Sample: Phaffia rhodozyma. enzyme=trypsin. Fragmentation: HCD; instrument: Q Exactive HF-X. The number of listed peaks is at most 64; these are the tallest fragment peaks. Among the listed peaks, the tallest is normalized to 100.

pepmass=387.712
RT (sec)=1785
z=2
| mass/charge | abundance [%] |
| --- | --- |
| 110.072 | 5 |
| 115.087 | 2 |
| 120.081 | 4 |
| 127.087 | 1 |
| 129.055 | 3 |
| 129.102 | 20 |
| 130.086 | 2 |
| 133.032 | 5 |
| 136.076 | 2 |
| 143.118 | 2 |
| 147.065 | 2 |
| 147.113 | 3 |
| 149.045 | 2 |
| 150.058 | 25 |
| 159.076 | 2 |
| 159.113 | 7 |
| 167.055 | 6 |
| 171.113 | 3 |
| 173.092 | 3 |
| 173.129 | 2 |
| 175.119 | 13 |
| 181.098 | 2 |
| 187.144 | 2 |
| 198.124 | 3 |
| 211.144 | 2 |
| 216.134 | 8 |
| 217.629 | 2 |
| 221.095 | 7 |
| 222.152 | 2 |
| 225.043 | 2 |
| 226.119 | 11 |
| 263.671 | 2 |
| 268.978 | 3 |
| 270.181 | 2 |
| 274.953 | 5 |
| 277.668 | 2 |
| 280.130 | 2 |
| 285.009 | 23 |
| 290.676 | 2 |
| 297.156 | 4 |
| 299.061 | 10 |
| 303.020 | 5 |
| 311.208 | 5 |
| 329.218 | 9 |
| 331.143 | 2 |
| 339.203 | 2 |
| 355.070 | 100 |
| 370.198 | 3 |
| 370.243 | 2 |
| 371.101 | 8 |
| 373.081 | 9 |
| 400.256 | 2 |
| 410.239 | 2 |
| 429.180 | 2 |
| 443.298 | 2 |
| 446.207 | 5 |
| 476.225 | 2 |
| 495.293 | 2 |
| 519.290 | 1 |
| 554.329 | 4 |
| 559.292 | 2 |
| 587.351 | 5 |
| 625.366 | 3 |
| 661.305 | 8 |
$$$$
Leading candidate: SKLPQAM (85%); something else (15%)
PTMs: none
Theoretical neutral mass: 773.4106 Da
Explained intensity: 20%
Protein match: ATP phosphoribosyltransferase (A0A0F7SEB5)
Organism: Phaffia rhodozyma
Neutral mass: 773.409 Da
Residues whose order the peaks leave open: S1-K2, P4-Q5
Fragment annotation: 150.058: y1 | 198.124: b2-H2O | 216.134: b2 | 221.095: y2 | 277.668: b5^2 | 311.208: b3-H2O | 329.218: b3 | 331.143: y3-H2O | 429.180: y4-NH3 | 446.207: y4 | 554.329: b5 | 559.292: y5 | 625.366: b6